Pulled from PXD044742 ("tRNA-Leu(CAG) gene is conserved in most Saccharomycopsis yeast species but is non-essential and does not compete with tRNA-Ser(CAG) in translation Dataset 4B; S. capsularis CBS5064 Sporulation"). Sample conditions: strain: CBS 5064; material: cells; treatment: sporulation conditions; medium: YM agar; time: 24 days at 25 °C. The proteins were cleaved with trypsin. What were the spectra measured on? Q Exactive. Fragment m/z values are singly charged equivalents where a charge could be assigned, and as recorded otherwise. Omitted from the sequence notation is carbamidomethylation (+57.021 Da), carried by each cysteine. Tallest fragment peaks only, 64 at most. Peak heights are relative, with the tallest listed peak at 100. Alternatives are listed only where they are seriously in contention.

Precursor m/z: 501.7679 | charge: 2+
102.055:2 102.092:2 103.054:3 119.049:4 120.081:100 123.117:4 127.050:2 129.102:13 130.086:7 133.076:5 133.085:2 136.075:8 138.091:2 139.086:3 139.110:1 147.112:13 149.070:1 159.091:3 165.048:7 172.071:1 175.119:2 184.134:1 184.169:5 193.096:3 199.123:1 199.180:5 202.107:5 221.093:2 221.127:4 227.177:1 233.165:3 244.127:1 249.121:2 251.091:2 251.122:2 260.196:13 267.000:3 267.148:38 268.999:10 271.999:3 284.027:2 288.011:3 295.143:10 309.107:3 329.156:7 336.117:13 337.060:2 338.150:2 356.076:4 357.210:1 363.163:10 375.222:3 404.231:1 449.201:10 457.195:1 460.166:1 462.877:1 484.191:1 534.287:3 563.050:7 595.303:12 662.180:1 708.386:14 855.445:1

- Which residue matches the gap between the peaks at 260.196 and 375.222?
  The separation is 115.026, consistent with aspartate (D) at residue mass 115.027.

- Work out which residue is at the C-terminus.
  K (lysine).

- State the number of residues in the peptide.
  8 residues in total.

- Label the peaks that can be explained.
    120.081 imm. F
  129.102 y1-H2O
  130.086 y1-NH3
  136.075 imm. Y
  147.112 y1
  193.096 internal GY-CO
  221.093 internal GY
  260.196 y2
  267.148 a2
  295.143 b2
  336.117 internal GYD
  357.210 y3-H2O
  375.222 y3
  449.201 internal IGYD
  595.303 y5
  708.386 y6
  855.445 y7

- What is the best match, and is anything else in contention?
  FFIGYDLK - 0.99